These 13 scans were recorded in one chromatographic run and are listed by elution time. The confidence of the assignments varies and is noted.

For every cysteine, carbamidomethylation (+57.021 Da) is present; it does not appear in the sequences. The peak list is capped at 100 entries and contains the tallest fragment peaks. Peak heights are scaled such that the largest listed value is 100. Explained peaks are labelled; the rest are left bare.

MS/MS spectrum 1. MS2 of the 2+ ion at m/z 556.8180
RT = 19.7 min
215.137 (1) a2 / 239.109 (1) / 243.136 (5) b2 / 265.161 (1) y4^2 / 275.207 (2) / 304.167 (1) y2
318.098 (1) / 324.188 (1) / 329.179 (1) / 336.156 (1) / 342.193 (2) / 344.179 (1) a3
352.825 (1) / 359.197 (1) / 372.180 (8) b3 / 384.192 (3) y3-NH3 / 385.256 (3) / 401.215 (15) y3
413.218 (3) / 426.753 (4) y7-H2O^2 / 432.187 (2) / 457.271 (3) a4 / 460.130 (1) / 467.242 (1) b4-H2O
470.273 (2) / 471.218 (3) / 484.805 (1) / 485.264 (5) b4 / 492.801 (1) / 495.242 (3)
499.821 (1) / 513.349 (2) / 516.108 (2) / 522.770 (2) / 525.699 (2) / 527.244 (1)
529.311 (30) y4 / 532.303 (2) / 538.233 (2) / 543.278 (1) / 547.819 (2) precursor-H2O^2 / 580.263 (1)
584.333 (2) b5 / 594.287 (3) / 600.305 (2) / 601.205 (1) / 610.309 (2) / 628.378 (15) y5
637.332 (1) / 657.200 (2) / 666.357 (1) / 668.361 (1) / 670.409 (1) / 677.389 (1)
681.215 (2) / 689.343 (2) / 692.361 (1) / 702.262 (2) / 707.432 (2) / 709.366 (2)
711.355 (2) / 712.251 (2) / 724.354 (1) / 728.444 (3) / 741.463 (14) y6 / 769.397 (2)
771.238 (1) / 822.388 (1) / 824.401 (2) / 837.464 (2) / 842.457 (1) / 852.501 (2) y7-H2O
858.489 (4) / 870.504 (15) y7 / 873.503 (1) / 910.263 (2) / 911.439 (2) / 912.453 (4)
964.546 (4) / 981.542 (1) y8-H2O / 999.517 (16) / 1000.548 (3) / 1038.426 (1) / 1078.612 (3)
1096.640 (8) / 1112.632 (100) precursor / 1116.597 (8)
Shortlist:
  LEELVKPER 99%
Precursor mass error: -2.0 ppm; Cleavages seen: 6 of 8

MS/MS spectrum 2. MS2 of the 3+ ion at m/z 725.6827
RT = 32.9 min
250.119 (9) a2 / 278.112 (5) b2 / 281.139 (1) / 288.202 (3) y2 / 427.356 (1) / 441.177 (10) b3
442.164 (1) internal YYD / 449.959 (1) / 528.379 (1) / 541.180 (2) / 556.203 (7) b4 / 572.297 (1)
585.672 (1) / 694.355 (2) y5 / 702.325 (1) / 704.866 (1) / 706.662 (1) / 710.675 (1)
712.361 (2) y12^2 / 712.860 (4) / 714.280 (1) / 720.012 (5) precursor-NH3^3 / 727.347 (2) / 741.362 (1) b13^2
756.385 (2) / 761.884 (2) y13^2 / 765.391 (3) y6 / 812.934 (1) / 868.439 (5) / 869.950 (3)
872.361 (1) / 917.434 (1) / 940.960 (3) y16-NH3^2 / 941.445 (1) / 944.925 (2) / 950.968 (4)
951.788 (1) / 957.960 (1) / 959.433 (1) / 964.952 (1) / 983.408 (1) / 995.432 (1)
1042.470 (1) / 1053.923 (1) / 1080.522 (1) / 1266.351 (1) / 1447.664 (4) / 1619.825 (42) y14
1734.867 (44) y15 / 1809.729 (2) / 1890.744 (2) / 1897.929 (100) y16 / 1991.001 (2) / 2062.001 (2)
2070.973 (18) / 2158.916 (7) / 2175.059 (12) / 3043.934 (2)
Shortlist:
  NYYDPVSETNKVAYQDLR 90%
Precursor mass error: -0.8 ppm; Cleavages seen: 8 of 17

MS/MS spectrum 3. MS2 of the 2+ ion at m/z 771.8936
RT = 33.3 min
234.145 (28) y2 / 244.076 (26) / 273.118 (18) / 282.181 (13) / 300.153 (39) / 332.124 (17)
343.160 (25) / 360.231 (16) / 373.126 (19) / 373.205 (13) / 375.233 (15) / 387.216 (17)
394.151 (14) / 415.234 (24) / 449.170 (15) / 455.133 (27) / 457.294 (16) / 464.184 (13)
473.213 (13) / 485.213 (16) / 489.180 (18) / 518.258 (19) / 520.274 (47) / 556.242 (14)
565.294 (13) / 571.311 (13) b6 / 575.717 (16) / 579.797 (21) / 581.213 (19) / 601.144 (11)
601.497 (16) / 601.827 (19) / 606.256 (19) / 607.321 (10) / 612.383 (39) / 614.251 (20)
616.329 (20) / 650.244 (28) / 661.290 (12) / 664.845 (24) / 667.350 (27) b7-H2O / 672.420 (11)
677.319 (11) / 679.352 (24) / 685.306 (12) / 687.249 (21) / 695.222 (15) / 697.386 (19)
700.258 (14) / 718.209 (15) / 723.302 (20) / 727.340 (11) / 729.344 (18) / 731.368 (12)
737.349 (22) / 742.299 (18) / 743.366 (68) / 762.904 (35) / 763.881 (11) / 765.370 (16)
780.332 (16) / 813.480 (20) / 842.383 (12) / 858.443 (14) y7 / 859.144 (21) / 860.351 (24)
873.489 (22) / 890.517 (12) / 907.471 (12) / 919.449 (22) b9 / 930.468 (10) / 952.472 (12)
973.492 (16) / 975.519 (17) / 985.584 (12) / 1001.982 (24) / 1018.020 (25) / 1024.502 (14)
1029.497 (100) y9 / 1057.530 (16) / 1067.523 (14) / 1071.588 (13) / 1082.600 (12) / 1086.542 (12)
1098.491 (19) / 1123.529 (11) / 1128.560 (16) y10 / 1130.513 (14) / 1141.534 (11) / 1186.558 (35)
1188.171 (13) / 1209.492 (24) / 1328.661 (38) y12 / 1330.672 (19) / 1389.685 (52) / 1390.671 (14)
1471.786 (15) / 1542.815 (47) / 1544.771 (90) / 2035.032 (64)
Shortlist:
  TIAEVGNYAYNISK 90%
Precursor mass error: +0.0 ppm; Cleavages seen: 7 of 13

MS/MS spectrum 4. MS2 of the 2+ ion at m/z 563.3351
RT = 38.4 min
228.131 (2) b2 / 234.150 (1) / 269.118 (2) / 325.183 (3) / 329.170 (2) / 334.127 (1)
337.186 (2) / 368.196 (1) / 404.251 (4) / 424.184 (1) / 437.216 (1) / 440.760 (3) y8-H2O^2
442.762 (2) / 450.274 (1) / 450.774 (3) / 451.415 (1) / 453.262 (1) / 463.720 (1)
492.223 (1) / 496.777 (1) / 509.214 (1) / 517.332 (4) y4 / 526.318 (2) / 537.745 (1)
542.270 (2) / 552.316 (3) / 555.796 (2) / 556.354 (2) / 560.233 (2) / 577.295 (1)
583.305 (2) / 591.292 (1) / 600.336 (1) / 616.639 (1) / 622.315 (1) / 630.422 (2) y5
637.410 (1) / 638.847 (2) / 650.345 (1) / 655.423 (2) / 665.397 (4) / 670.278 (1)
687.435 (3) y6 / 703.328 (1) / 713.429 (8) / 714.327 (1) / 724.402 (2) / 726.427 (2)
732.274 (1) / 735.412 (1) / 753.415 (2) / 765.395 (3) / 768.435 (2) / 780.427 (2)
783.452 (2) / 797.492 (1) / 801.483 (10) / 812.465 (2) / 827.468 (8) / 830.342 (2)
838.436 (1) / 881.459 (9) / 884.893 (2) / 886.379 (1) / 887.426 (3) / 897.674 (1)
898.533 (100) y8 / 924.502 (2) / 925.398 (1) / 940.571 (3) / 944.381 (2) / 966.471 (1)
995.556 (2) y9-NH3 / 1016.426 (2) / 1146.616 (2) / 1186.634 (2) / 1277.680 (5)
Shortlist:
  LNNPGLKELK 55%
  LNPNGLKELK 25%
  something else 20%
Two adjacent residues could be the other way round.

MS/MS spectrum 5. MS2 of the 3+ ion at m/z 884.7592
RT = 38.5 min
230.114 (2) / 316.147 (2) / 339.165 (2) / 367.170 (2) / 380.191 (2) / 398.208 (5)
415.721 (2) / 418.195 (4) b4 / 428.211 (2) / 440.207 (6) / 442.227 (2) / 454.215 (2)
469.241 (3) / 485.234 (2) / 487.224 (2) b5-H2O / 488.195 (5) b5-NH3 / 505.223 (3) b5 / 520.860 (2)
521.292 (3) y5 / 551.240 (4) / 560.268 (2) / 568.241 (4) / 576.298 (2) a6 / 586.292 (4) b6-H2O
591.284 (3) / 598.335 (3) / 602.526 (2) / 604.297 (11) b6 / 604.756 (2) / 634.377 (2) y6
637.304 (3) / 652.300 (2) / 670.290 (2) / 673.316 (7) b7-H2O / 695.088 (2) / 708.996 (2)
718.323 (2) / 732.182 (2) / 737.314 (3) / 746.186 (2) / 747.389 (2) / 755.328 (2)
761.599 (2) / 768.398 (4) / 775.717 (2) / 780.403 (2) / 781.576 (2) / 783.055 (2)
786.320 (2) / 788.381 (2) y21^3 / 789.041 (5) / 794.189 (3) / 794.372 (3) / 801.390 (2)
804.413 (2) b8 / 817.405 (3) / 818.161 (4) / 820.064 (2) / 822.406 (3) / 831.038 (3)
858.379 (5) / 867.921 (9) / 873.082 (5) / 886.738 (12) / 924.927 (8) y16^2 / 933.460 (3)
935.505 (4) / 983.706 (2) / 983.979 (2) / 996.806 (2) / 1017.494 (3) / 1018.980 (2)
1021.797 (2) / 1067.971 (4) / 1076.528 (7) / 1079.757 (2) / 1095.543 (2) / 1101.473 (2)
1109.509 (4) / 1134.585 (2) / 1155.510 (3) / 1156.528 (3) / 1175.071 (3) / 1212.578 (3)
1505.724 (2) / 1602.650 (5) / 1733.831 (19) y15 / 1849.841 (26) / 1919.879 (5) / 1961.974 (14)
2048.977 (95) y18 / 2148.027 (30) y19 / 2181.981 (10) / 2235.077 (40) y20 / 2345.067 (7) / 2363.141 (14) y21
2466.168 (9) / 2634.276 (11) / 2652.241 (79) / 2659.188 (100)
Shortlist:
  TSTQSVSLDPEDEESIHYISSISK 90%
Precursor mass error: +4.1 ppm; Cleavages seen: 8 of 23

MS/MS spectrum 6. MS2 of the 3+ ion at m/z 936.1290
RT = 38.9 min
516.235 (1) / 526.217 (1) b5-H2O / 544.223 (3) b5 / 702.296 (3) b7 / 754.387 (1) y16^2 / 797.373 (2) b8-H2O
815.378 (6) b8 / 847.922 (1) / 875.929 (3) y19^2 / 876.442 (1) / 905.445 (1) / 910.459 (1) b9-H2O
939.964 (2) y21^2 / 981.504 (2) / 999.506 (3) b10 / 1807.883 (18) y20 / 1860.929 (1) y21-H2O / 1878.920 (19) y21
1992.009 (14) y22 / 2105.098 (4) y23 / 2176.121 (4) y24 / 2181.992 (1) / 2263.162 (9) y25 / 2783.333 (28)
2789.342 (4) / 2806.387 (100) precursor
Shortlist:
  EGEDISALLAGGDAPAAEAPKADAPAAEAK 90%
Precursor mass error: -0.6 ppm; Cleavages seen: 8 of 29

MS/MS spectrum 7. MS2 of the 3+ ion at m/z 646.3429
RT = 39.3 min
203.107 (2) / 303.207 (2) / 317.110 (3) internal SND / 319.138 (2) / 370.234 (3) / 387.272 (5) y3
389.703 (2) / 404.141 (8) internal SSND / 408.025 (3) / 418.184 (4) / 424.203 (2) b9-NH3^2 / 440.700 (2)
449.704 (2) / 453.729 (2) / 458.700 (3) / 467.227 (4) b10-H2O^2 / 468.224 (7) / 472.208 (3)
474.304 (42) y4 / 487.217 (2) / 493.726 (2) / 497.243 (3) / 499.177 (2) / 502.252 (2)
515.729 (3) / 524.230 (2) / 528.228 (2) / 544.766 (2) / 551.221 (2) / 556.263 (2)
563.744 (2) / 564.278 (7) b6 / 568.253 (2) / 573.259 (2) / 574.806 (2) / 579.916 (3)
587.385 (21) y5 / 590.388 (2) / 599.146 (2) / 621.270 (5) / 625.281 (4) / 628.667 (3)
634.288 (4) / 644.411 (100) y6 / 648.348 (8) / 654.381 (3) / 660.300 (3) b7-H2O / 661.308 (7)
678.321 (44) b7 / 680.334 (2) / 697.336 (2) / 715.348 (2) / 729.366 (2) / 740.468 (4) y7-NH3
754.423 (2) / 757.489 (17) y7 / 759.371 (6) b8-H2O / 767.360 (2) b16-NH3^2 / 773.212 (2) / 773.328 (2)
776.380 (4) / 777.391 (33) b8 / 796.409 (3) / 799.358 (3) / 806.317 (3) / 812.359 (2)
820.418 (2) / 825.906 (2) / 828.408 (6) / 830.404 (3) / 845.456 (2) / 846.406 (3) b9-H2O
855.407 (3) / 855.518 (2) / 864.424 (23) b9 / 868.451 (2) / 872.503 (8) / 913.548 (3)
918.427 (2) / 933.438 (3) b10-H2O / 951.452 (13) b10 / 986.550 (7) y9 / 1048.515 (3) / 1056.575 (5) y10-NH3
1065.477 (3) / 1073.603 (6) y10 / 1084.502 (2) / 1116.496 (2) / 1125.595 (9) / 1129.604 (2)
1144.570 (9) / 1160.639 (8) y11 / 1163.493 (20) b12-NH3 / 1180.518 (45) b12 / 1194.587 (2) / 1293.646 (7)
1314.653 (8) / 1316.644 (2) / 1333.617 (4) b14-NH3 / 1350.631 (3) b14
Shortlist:
  KGGSSFNVSSNDLGISVLR 99%
Precursor mass error: +2.8 ppm; Cleavages seen: 10 of 18

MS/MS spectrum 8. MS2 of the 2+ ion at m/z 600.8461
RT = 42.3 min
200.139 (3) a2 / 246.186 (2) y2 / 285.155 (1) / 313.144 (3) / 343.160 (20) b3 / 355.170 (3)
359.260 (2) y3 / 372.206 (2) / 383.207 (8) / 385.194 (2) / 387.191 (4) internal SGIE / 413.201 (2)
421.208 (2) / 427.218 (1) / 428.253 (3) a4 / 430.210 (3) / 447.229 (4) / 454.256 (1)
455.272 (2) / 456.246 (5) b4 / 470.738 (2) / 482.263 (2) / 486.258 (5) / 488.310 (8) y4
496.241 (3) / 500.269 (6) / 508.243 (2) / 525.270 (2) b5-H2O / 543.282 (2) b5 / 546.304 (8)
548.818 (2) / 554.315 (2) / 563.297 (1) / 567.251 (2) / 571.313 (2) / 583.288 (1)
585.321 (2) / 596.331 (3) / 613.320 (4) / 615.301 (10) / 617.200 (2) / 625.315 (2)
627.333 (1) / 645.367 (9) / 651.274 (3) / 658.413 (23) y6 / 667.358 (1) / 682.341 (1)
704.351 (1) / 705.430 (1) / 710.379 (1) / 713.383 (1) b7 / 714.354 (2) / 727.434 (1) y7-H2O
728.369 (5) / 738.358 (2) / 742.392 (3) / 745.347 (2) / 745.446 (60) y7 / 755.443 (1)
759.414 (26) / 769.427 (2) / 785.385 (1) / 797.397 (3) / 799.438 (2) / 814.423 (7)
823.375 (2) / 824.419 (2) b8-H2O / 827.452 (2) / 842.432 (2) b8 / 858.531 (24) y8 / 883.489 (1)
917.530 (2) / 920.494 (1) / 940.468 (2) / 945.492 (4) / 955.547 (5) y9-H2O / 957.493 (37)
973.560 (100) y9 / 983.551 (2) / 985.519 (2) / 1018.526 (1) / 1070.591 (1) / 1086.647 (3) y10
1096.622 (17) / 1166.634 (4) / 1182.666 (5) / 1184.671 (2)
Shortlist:
  NIDISGIEIVK 99%
Precursor mass error: +1.2 ppm; Cleavages seen: 8 of 10

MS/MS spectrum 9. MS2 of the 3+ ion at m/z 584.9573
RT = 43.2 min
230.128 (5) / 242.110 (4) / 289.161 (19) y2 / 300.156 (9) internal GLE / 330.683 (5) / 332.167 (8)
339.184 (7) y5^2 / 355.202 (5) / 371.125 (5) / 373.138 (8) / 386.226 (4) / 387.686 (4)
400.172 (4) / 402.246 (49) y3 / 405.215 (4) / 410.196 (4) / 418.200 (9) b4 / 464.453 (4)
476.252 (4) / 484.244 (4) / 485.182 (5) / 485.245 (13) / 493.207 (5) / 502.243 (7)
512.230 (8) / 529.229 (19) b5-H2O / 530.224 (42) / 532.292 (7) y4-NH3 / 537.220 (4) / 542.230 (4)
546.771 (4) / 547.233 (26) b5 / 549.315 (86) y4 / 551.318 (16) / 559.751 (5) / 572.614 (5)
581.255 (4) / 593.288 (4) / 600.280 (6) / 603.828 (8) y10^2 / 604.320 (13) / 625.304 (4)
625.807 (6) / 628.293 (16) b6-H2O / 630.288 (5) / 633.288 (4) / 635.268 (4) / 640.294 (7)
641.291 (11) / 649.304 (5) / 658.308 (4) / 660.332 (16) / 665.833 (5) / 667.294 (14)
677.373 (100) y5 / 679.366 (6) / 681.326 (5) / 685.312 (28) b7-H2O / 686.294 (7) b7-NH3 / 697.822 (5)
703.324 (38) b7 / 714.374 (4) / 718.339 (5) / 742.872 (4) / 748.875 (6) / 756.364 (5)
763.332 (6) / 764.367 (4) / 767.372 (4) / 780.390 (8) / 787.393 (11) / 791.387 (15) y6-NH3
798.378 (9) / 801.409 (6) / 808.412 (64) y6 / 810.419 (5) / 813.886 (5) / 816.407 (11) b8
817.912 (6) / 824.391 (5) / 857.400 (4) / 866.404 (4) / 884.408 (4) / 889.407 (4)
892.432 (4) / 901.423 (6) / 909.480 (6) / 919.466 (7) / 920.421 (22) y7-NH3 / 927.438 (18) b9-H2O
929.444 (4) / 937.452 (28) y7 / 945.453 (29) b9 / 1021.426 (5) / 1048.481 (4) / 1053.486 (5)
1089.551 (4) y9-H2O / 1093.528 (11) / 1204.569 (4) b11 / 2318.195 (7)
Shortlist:
  TNTTEVGLEMQFLNR 99%
Precursor mass error: -0.7 ppm; Cleavages seen: 9 of 14

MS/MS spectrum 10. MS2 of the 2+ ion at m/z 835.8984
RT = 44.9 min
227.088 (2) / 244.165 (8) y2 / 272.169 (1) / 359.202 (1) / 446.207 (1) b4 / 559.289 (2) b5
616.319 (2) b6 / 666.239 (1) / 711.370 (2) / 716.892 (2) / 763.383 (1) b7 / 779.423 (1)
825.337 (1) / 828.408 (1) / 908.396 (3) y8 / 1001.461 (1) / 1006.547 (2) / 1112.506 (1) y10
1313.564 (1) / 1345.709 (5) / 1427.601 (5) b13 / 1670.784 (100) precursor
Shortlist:
  KMGELGFMGMMVDPK 90%
Precursor mass error: +7.3 ppm; Cleavages seen: 5 of 14

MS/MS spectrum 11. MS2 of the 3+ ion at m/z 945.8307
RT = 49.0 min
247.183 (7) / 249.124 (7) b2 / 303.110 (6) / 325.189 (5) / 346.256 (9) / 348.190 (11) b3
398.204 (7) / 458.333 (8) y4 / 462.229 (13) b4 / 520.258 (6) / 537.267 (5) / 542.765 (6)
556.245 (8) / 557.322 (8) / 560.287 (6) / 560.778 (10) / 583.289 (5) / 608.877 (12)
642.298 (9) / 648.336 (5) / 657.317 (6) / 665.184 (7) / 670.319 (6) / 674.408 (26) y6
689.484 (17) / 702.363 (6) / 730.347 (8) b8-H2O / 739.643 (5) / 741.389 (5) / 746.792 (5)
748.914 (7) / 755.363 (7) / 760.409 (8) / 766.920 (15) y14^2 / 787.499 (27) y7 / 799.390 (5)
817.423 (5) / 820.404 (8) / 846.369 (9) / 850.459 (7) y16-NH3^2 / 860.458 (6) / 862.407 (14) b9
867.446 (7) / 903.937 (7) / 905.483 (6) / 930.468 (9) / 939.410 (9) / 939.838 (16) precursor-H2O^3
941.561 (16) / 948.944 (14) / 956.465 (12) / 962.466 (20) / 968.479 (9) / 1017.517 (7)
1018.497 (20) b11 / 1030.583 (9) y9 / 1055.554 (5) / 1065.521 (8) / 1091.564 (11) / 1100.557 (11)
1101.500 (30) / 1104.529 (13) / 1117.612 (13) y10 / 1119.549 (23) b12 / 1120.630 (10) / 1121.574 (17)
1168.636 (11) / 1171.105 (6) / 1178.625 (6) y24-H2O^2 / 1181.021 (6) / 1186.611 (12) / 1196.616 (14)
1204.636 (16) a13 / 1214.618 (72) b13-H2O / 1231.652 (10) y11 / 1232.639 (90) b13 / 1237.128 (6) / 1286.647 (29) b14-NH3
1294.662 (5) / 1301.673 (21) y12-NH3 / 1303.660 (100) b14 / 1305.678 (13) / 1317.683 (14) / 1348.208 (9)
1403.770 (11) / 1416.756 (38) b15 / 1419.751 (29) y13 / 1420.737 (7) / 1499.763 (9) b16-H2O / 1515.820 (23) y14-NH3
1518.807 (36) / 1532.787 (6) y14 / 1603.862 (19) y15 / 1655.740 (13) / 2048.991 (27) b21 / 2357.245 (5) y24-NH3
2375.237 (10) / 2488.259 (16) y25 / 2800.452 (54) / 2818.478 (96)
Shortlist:
  FTVNGGTANVGTIALTSNSNELSEIVVK 99%
Precursor mass error: +1.4 ppm; Cleavages seen: 15 of 27

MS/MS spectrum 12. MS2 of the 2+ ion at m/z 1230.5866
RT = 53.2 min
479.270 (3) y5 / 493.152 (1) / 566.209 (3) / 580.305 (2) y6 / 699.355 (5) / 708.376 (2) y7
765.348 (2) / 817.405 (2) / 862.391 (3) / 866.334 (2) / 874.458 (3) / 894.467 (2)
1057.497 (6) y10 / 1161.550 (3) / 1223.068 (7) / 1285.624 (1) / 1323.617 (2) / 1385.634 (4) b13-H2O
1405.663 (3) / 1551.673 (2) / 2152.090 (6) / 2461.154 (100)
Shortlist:
  FCGAEGLENVVNLSDFQTGAFGK 60%
  something else 40%

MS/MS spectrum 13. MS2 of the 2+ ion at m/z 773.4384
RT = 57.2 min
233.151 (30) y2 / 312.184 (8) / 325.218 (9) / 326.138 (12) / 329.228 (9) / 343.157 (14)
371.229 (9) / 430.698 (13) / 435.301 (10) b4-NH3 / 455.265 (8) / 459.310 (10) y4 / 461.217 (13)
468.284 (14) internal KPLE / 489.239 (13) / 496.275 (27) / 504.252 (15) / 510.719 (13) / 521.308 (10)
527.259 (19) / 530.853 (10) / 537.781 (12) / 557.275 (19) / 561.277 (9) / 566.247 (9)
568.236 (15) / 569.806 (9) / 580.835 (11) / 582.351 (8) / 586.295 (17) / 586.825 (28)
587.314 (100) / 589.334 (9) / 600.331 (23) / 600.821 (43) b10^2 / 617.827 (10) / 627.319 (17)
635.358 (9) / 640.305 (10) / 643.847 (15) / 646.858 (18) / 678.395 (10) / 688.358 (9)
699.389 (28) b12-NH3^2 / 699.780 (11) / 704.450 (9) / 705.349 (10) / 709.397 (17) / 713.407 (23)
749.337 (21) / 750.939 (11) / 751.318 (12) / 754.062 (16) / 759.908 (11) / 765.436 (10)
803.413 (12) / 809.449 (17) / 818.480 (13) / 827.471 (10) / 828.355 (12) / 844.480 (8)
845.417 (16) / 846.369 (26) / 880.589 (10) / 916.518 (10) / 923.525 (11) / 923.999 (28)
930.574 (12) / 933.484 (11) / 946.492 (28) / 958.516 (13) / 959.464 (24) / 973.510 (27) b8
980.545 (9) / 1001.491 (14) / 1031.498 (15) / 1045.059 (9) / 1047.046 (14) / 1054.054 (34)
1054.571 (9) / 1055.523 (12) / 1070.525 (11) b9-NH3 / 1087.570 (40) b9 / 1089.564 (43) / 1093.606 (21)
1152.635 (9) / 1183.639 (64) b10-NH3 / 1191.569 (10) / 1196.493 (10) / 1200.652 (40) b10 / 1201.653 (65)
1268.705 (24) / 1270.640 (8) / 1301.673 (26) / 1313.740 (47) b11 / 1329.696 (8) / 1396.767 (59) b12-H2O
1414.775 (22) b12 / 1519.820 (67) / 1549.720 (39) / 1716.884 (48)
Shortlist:
  LKPLEMNFNIITI 90%
Precursor mass error: -0.9 ppm; Cleavages seen: 5 of 12

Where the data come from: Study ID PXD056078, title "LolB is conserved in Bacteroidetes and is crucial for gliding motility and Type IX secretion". The sample comes from Flavobacterium johnsoniae. The enzyme used for digestion was trypsin. Mass spectrometer: timsTOF Pro.